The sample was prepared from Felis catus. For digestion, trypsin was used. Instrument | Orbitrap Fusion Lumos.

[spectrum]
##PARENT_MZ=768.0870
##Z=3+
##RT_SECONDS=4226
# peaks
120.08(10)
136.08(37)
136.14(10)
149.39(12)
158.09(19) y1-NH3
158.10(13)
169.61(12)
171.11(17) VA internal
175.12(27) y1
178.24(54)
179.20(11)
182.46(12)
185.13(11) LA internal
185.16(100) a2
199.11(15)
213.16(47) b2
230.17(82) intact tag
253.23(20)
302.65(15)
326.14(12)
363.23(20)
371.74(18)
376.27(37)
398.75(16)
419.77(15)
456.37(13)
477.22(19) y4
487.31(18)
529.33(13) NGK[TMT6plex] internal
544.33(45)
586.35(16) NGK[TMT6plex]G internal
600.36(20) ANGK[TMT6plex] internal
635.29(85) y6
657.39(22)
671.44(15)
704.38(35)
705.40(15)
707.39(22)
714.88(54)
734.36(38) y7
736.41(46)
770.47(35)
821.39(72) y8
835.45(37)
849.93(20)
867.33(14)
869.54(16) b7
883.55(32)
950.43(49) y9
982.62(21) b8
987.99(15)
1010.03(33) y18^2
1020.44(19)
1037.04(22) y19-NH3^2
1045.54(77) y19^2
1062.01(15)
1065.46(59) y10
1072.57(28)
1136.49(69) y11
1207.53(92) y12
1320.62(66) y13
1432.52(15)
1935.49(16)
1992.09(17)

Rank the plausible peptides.
IVANGK[TMT6plex]GILAADESVGTMGNR (confident, 99%)

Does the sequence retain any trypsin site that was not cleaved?
1, C-terminal to K6.

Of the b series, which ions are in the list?
b2, b7 and b8.

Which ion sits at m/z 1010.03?
The signal at m/z 1010.03 corresponds to y18^2, namely the last 18 residues (NGKGILAADESVGTMGNR), charge 2+.

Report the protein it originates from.
Fructose-bisphosphate aldolase (ALDOB, A0ABI7WN22), residues 51 to 71.